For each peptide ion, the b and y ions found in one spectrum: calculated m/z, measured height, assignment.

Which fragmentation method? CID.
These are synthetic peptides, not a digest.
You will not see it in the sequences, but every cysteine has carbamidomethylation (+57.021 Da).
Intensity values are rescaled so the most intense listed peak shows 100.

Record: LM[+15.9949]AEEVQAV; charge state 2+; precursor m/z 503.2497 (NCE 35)
189.1234 (67) "y2+"
261.1267 (36) "b2+"
317.1819 (54) "y3+"
332.1638 (16) "b3+"
416.2504 (38) "y4+"
461.2065 (21) "b4+"
545.2930 (14) "y5+"
590.2490 (34) "b5+"
674.3356 (10) "y6+"
689.3174 (83) "b6+"
745.3727 (16) "y7+"
817.3760 (100) "b7+"
888.4131 (86) "b8+"
892.4081 (5) "y8+"

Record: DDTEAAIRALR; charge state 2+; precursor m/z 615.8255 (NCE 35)
175.1190 (1) "y1+"
231.0612 (2) "b2+"
288.2030 (1) "y2+"
314.7163 (1) "y5++"
332.1089 (1) "b3+"
350.2348 (1) "y6++"
359.2401 (3) "y3+"
385.7534 (19) "y7++"
436.7090 (1) "b8++"
450.2747 (1) "y8++"
461.1514 (1) "b4+"
472.2276 (1) "b9++"
500.7986 (100) "y9++"
515.3412 (1) "y4+"
528.7697 (1) "b10++"
532.1885 (1) "b5+"
558.3120 (55) "y10++"
603.2256 (1) "b6+"
628.4253 (1) "y5+"
699.4624 (1) "y6+"
716.3098 (1) "b7+"
770.4995 (1) "y7+"
872.4108 (2) "b8+"
899.5421 (1) "y8+"
943.4479 (1) "b9+"
1000.5898 (1) "y9+"
1056.5320 (8) "b10+"
1115.6167 (1) "y10+"

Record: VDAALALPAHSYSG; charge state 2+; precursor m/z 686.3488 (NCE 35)
215.1026 (1) "b2+"
286.1397 (2) "b3+"
326.1347 (1) "y3+"
357.1768 (4) "b4+"
413.1667 (1) "y4+"
416.2034 (1) "y8++"
470.2609 (11) "b5+"
480.2691 (1) "b10++"
508.2640 (1) "y10++"
541.2980 (24) "b6+"
550.2256 (2) "y5+"
579.3011 (2) "y12++"
605.3168 (9) "b12++"
621.2627 (1) "y6+"
648.8328 (23) "b13++"
654.3821 (60) "b7+"
718.3155 (100) "y7+"
751.4349 (1) "b8+"
822.4720 (1) "b9+"
831.3995 (39) "y8+"
902.4366 (40) "y9+"
959.5309 (1) "b10+"
1015.5208 (10) "y10+"
1046.5629 (2) "b11+"
1086.5579 (2) "y11+"
1157.5950 (1) "y12+"
1209.6262 (15) "b12+"
1272.6219 (1) "y13+"

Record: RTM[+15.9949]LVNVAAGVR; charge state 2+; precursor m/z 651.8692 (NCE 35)
258.1561 (20) "b2+"
274.1874 (8) "y2+"
331.2088 (12) "y3+"
366.1971 (4) "b6++"
393.2350 (7) "y8++"
402.2459 (26) "y4+"
405.1915 (10) "b3+"
415.7313 (25) "b7++"
451.2498 (13) "b8++"
473.2831 (35) "y5+"
486.7684 (16) "b9++"
515.2791 (30) "b10++"
518.2755 (9) "b4+"
523.2948 (8) "y10++"
572.3515 (21) "y6+"
617.3439 (24) "b5+"
686.3944 (25) "y7+"
731.3868 (16) "b6+"
785.4628 (22) "y8+"
830.4553 (26) "b7+"
898.5469 (28) "y9+"
901.4924 (41) "b8+"
972.5295 (50) "b9+"
1029.5510 (40) "b10+"
1045.5823 (9) "y10+"
1128.6194 (100) "b11+"
1146.6300 (41) "y11+"

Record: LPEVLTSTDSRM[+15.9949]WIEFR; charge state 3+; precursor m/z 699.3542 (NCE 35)
211.1441 (3) "b2+"
226.1186 (1) "y3++"
282.6606 (1) "y4++"
322.1874 (16) "y2+"
340.1867 (7) "b3+"
375.7003 (1) "y5++"
439.2551 (13) "b4+"
449.2180 (1) "y6++"
451.2299 (2) "y3+"
527.2686 (1) "y7++"
552.3392 (10) "b5+"
564.3140 (3) "y4+"
570.7845 (60) "y8++"
600.3170 (3) "b11++"
628.2980 (7) "y9++"
653.3868 (7) "b6+"
673.8347 (4) "b12++"
678.8219 (27) "y10++"
722.3379 (35) "y11++"
750.3933 (2) "y5+"
766.8743 (3) "b13++"
772.8618 (79) "y12++"
823.4163 (4) "b14++"
829.4037 (100) "y13++"
841.4666 (2) "b8+"
897.4287 (1) "y6+"
943.4593 (95) "y15++"
956.4935 (20) "b9+"
961.4719 (1) "b16++"
1043.5255 (1) "b10+"
1053.5299 (1) "y7+"
1140.5619 (1) "y8+"
1199.6266 (1) "b11+"
1346.6620 (1) "b12+"
1443.6686 (1) "y11+"
1532.7413 (1) "b13+"

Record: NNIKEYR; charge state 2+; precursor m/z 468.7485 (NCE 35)
175.1190 (6) "y1+"
229.0931 (24) "b2+"
235.6397 (1) "b4++"
298.1635 (3) "y4++"
338.1823 (100) "y2+"
342.1772 (26) "b3+"
354.7056 (4) "y5++"
381.6927 (5) "b6++"
411.7271 (25) "y6++"
595.3198 (54) "y4+"
599.3148 (52) "b5+"
708.4039 (28) "y5+"
762.3781 (3) "b6+"
822.4468 (2) "y6+"

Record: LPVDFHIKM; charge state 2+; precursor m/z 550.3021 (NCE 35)
211.1441 (9) "b2+"
278.1533 (15) "y2+"
310.2125 (5) "b3+"
338.1860 (1) "y5++"
355.1870 (2) "b6++"
391.2374 (8) "y3+"
411.7291 (3) "b7++"
425.2395 (10) "b4+"
445.2336 (10) "y7++"
475.7766 (76) "b8++"
493.7600 (100) "y8++"
528.2963 (10) "y4+"
572.3079 (2) "b5+"
675.3647 (12) "y5+"
709.3668 (18) "b6+"
790.3916 (18) "y6+"
822.4509 (31) "b7+"
889.4600 (23) "y7+"
950.5458 (3) "b8+"
986.5128 (9) "y8+"

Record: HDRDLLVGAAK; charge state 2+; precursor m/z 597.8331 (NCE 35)
218.1499 (15) "y2+"
223.1421 (1) "y5++"
253.0931 (17) "b2+"
289.1870 (6) "y3+"
319.1562 (2) "b5++"
336.2262 (1) "y7++"
346.2085 (34) "y4+"
375.6983 (5) "b6++"
409.1942 (4) "b3+"
425.2325 (12) "b7++"
445.2769 (20) "y5+"
453.7432 (31) "b8++"
471.7902 (48) "y9++"
489.2618 (100) "b9++"
524.2212 (31) "b4+"
524.7803 (96) "b10++"
529.3036 (16) "y10++"
558.3610 (26) "y6+"
637.3052 (8) "b5+"
671.4450 (29) "y7+"
750.3893 (36) "b6+"
786.4720 (14) "y8+"
849.4577 (65) "b7+"
906.4792 (18) "b8+"
942.5731 (26) "y9+"
977.5163 (56) "b9+"
1048.5535 (59) "b10+"
1057.6000 (3) "y10+"

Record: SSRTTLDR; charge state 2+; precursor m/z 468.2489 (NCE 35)
175.0713 (42) "b2+"
175.1190 (42) "y1+"
216.6137 (1) "b4++"
267.1375 (1) "b5++"
290.1459 (2) "y2+"
303.1663 (3) "y5++"
331.1725 (5) "b3+"
381.1931 (4) "b7++"
381.2169 (4) "y6++"
403.2299 (4) "y3+"
424.7329 (7) "y7++"
432.2201 (4) "b4+"
504.2776 (7) "y4+"
533.2678 (2) "b5+"
605.3253 (19) "y5+"
646.3519 (9) "b6+"
761.3788 (100) "b7+"
761.4265 (100) "y6+"